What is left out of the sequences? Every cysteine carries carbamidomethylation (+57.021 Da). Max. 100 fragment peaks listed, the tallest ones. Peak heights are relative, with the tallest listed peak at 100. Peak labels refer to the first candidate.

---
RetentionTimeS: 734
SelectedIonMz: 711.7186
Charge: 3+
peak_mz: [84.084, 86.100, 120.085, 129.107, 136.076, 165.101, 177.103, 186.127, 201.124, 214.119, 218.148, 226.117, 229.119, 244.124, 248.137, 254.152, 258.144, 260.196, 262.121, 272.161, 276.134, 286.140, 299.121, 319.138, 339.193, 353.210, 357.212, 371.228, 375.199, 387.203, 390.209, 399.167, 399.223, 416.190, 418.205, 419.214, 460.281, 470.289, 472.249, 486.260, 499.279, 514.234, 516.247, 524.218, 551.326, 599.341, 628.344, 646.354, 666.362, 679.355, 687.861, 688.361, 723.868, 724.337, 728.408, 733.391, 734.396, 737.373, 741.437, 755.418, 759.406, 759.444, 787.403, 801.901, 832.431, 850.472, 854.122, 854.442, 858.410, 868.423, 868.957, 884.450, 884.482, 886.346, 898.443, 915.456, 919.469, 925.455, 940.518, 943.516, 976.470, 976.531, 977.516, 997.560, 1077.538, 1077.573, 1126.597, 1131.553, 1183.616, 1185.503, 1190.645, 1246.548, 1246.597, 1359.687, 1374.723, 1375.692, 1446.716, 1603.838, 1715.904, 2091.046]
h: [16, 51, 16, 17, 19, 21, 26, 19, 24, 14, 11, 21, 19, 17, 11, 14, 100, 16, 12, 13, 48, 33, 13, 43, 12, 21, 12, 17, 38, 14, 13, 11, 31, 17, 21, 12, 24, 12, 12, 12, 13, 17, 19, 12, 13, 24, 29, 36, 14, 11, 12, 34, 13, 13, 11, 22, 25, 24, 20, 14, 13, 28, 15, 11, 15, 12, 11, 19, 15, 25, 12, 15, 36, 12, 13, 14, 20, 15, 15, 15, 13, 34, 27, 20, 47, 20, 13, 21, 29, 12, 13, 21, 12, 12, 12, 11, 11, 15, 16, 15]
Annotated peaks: 201.124: y(2)-NH3 | 218.148: y(2) | 248.137: a(2) | 272.161: internal-ISA | 276.134: b(2) | 371.228: internal-VISA | 375.199: b(3) | 387.203: internal-CLL | 399.223: internal-PSLT | 460.281: y(4) | 516.247: internal-CLLQ[+0.9840] | 628.344: b(6)-H2O | 646.354: b(6) | 679.355: y(13)-NH3++ | 687.861: y(13)++ | 733.391: y(6) | 741.437: b(7)-H2O | 759.444: b(7) | 943.516: b(9) | 976.531: y(9) | 1077.573: y(10) | 1190.645: y(11) | 1374.723: y(13)
Putative peptide: FQVISALPSLTGSVCLLQ[+0.9840]AK [0.98]
PTMs: deamidation on Q18
Precursor mass error: -9.9 ppm
Share of listed intensity explained: 26%
Bonds covered: 10 of 19
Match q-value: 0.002
Measured neutral mass: 2132.134 Da
Order not shown by the fragments: F1-Q2, I4-A6, P8-S9, G12-V14, C15-L16, L17-Q18, A19-K20

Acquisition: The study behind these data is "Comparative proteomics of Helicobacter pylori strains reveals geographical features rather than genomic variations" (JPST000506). Sample details: organism: Helicobacter pylori. Proteins were digested with trypsin.